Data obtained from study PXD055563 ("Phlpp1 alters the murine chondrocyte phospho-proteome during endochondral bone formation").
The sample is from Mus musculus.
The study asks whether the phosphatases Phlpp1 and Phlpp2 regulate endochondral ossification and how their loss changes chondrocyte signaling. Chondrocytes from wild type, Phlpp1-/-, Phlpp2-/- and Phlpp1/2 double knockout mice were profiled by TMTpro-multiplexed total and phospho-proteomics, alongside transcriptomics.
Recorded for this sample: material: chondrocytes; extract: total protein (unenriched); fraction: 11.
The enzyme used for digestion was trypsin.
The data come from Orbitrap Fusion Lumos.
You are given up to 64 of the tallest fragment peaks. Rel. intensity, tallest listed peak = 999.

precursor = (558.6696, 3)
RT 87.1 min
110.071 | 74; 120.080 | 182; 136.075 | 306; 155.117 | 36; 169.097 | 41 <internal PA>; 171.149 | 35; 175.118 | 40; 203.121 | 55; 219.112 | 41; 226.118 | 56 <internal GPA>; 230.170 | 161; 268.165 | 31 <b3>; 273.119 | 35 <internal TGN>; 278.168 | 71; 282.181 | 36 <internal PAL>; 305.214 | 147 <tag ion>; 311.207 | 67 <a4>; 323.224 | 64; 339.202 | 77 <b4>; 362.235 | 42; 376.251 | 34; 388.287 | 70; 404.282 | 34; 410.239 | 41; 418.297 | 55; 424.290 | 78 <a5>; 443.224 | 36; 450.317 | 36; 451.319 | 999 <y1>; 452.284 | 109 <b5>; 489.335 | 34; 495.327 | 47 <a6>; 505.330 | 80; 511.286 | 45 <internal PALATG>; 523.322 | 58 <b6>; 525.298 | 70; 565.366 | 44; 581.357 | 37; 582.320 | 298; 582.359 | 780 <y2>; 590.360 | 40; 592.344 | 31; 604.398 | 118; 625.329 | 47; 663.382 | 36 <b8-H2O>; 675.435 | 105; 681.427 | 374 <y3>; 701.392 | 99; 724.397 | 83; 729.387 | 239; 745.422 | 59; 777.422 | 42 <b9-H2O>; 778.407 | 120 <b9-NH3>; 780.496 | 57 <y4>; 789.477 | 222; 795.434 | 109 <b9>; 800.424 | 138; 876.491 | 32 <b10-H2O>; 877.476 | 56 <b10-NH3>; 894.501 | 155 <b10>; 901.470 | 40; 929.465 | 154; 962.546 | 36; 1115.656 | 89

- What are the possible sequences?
  #1 LGPALATGNVVVMK[TMTpro] 0.99

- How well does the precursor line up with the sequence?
  We calculate m/z 558.6696, so the error is 0.0 ppm.

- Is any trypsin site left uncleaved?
  None present.

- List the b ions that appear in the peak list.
  b3, b4, b5, b6, b9 and b10.